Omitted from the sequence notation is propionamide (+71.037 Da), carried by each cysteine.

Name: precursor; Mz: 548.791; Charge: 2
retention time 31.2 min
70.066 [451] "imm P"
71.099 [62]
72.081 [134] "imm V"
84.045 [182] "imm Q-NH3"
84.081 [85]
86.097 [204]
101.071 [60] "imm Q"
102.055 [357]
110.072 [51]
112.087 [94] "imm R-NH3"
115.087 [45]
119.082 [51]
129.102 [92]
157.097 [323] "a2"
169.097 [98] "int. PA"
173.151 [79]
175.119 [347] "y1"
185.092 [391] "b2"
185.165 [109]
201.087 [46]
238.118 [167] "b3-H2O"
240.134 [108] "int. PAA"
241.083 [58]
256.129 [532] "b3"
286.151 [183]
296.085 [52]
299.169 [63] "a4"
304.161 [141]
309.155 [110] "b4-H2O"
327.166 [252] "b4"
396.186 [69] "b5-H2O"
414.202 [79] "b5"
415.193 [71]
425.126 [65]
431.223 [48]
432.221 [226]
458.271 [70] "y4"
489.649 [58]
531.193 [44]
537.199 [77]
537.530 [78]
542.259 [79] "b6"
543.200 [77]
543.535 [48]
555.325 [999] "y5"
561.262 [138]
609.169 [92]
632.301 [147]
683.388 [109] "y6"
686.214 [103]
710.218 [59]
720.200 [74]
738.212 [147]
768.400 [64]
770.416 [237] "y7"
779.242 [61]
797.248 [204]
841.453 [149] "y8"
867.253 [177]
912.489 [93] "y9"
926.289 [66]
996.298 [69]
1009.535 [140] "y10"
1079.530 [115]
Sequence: SPAASQPPVSR 0.99
Molecular formula: C46H77N15O16
Intensity explained: 58%
Bond coverage: 8 of 10
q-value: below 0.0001
Species: Homo sapiens

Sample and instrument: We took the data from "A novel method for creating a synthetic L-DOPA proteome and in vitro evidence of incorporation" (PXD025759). In terms of species, the sample is from Homo sapiens. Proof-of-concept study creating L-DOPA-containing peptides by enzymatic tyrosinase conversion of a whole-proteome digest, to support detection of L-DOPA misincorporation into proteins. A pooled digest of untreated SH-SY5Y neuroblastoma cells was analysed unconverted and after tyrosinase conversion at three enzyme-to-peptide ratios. Conditions of this sample: strain: SH-SY5Y; material: cell lysate tryptic digest (pooled, untreated cells); treatment: none (unconverted control digest); dose: none. Digestion of the proteins employed trypsin. The peptides were measured on Q Exactive.